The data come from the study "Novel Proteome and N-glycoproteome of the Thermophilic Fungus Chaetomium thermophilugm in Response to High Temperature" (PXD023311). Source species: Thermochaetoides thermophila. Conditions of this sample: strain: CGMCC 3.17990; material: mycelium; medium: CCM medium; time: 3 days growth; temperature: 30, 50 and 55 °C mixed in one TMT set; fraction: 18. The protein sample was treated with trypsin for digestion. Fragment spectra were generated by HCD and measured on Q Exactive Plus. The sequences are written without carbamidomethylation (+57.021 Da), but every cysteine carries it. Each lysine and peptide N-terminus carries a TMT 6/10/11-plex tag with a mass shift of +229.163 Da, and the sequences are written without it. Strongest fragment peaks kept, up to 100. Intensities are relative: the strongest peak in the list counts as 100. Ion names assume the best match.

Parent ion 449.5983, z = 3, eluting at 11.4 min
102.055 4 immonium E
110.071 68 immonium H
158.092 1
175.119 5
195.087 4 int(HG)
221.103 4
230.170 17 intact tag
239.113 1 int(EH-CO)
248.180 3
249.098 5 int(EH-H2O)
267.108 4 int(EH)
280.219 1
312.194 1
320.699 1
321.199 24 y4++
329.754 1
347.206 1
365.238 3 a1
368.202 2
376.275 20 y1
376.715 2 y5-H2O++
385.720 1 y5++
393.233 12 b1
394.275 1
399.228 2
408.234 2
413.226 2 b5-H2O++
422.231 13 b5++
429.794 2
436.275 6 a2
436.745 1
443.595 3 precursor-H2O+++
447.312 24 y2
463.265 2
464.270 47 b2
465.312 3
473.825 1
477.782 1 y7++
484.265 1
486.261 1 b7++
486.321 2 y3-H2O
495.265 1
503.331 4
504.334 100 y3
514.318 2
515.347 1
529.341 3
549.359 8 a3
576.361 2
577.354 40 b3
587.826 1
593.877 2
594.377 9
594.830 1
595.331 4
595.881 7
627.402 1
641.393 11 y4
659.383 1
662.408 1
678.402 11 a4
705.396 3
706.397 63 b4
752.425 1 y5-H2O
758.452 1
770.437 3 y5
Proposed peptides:
* YAIEHGAK (prob. 99%)
Formula: C56[13C]8H101N13[15N]2O16
Calculated mass: 1345.7760 Da
Mass error: -2.2 ppm
Backbone bonds with an ion: 7 of 7
Organism: Chaetomium thermophilum
Stretches of unproven order: none